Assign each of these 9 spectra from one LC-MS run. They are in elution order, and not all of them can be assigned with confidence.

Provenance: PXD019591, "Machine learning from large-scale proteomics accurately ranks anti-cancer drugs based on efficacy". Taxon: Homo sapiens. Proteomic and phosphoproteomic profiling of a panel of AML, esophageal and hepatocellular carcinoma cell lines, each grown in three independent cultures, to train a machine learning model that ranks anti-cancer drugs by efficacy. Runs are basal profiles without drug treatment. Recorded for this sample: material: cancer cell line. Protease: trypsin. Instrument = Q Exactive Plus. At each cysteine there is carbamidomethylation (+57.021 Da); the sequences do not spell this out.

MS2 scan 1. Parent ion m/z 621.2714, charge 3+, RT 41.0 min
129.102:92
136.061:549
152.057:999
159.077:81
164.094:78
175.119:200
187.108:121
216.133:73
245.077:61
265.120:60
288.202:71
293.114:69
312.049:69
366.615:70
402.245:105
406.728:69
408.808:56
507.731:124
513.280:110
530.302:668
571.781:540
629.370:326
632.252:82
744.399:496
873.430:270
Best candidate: SKS[Phospho]M[Oxidation]SDVSAEDVQNLR (confidence 35%); alternatively SKSM[Oxidation]S[Phospho]DVSAEDVQNLR (confidence 35%); alternatively SKSM[Oxidation]SDVS[Phospho]AEDVQNLR (confidence 25%); alternatively S[Phospho]KSM[Oxidation]SDVSAEDVQNLR (confidence 5%)
Matched peaks (best match): [(175.119, "y(1)"), (288.202, "y(2)"), (402.245, "y(3)"), (530.302, "y(4)"), (629.370, "y(5)"), (744.399, "y(6)"), (873.430, "y(7)"), (216.133, "b(2)"), (366.615, "b(6)++"), (513.280, "y(4)-NH3"), (159.077, "int. SA"), (187.108, "int. VS"), (245.077, "int. ED")]

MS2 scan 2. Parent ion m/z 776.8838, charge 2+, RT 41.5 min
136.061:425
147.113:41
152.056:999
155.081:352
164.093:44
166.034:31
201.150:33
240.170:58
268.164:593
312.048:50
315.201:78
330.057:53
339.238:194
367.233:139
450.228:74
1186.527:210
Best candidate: PGLVTVTSSQST[Phospho]PAK (confidence 25%); alternatively PGLVTVT[Phospho]SSQSTPAK (confidence 15%); alternatively PGLVTVTSSQS[Phospho]TPAK (confidence 15%); alternatively PGLVTVTS[Phospho]SQSTPAK (confidence 15%)
Matched peaks (best match): [(147.113, "y(1)"), (315.201, "y(3)"), (1186.527, "y(11)"), (155.081, "b(2)"), (268.164, "b(3)"), (367.233, "b(4)"), (240.170, "a(3)"), (339.238, "a(4)")]

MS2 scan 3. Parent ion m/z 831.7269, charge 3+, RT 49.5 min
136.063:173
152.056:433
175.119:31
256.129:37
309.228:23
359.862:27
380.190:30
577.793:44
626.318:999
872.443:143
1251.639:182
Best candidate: ATPSPPTSPAS[Phospho]PAPPANPLSSESPR (confidence 15%); alternatively ATPS[Phospho]PPTSPASPAPPANPLSSESPR (confidence 15%); alternatively ATPSPPTS[Phospho]PASPAPPANPLSSESPR (confidence 15%); alternatively AT[Phospho]PSPPTSPASPAPPANPLSSESPR (confidence 10%)
Matched peaks (best match): [(175.119, "y(1)"), (872.443, "y(8)"), (577.793, "y(11)++"), (1251.639, "y(12)"), (626.318, "y(12)++"), (256.129, "int. SPA"), (380.190, "int. PPAN")]

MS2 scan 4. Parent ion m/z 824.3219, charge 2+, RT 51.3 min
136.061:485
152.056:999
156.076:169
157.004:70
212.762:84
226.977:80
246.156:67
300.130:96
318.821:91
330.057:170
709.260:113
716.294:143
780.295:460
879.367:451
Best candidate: SAS[Phospho]DNTLVAM[Oxidation]DFSGH (confidence 40%); alternatively S[Phospho]ASDNTLVAM[Oxidation]DFSGH (confidence 35%); alternatively SASDNT[Phospho]LVAM[Oxidation]DFSGH (confidence 15%)
Matched peaks (best match): [(156.076, "y(1)"), (300.130, "y(3)"), (709.260, "y(6)"), (780.295, "y(7)"), (879.367, "y(8)"), (716.294, "y(7)-CH4SO")]

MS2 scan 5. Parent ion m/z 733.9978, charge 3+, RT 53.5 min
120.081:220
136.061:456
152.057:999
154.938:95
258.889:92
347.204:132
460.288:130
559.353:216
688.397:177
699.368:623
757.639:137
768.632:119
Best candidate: S[Phospho]QATSPGQTN[Deamidated]GDSSLEVLATR (confidence 55%)
Matched peaks: [(347.204, "y(3)"), (460.288, "y(4)"), (559.353, "y(5)"), (688.397, "y(6)")]

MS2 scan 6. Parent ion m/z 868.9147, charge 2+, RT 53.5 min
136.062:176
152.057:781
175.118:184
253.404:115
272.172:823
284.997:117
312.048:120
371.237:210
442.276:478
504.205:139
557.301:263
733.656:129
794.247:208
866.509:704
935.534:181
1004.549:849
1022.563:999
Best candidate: SSNQSISS[Phospho]PVLDAVPR (confidence 98%)
Matched peaks: [(175.118, "y(1)"), (272.172, "y(2)"), (371.237, "y(3)"), (442.276, "y(4)"), (557.301, "y(5)"), (866.509, "y(8)"), (504.205, "b(5)"), (935.534, "y(9)-H3PO4"), (1022.563, "y(10)-H3PO4")]

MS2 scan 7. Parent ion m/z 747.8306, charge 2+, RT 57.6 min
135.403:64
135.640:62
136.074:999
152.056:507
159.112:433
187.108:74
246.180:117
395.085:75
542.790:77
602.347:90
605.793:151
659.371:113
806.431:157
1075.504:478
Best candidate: SVYS[Phospho]GDFGNLEVK (confidence 80%)
Matched peaks: [(246.180, "y(2)"), (602.347, "y(5)"), (659.371, "y(6)"), (806.431, "y(7)"), (187.108, "b(2)"), (605.793, "y(11)-H3PO4++"), (159.112, "a(2)"), (136.074, "Imm-Y")]

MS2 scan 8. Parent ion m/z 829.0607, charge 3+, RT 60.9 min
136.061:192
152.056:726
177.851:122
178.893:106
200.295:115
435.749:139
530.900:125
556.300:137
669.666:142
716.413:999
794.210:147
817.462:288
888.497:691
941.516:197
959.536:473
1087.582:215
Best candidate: VYSPS[Phospho]PSSESPSLGAAATPIIMSR (confidence 15%); alternatively VYSPSPSSES[Phospho]PSLGAAATPIIMSR (confidence 15%); alternatively VYS[Phospho]PSPSSESPSLGAAATPIIMSR (confidence 10%); alternatively VY[Phospho]SPSPSSESPSLGAAATPIIMSR (confidence 5%)
Matched peaks (best match): [(716.413, "y(6)"), (817.462, "y(7)"), (888.497, "y(8)"), (959.536, "y(9)"), (435.749, "y(8)-H2O++"), (941.516, "y(9)-H2O")]

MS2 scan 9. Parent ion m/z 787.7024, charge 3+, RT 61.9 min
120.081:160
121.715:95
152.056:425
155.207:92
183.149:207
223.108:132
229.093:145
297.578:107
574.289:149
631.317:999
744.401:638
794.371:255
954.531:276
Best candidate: PFPELCS[Phospho]PPSQSPILGGPSSAR (confidence 30%); alternatively PFPELCSPPSQS[Phospho]PILGGPSSAR (confidence 25%); alternatively PFPELCSPPS[Phospho]QSPILGGPSSAR (confidence 5%)
Matched peaks (best match): [(574.289, "y(6)"), (631.317, "y(7)"), (744.401, "y(8)"), (954.531, "y(10)"), (120.081, "Imm-F")]